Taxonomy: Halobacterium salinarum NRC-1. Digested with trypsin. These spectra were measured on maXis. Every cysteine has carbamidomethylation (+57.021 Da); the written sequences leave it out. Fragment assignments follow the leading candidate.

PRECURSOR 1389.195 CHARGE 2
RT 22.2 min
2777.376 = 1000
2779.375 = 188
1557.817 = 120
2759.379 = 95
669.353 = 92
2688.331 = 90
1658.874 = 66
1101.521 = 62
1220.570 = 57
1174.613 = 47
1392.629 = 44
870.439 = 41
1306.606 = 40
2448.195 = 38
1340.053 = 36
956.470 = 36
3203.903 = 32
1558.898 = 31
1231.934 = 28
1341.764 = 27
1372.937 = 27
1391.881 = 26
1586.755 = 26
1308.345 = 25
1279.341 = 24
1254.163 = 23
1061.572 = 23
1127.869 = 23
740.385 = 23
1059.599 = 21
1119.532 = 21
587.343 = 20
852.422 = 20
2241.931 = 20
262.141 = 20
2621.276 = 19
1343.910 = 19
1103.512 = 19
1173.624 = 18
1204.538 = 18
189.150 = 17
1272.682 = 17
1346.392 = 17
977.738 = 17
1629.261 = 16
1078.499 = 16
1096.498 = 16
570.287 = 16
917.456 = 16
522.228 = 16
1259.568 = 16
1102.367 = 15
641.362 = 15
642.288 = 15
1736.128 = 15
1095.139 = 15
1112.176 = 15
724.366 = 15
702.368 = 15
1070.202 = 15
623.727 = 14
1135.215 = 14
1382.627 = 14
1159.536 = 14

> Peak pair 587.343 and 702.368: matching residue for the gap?
The distance between the peaks is 115.025, which fits the residue mass of aspartate (D), 115.027.

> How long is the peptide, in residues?
The peptide is 27 residues long.

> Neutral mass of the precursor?
Taking the proton mass 1.00728 off the m/z and then multiplying by 2 gives 2776.375 Da.

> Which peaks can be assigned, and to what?
570.287 -> b6 | 587.343 -> y5 | 641.362 -> a7 | 669.353 -> b7 | 702.368 -> y6 | 740.385 -> b8 | 852.422 -> b9-NH3 | 956.470 -> b10 | 1059.599 -> y9 | 1101.521 -> b11-H2O | 1119.532 -> b11 | 1173.624 -> y11 | 1220.570 -> b12 | 1272.682 -> y12 | 1557.817 -> y15 | 1586.755 -> b16-H2O | 1658.874 -> y16 | 2621.276 -> y25 | 2688.331 -> b26 | 2777.376 -> prec

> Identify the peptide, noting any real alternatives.
- GVNEAVVAESYTPTSVGGPFLDRVELA (prob. 99%)

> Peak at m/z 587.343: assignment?
At m/z 587.343: y5, corresponding to the last 5 residues (RVELA), charge 1+.

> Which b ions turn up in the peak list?
b6, b7, b8, b10, b11, b12 and b26.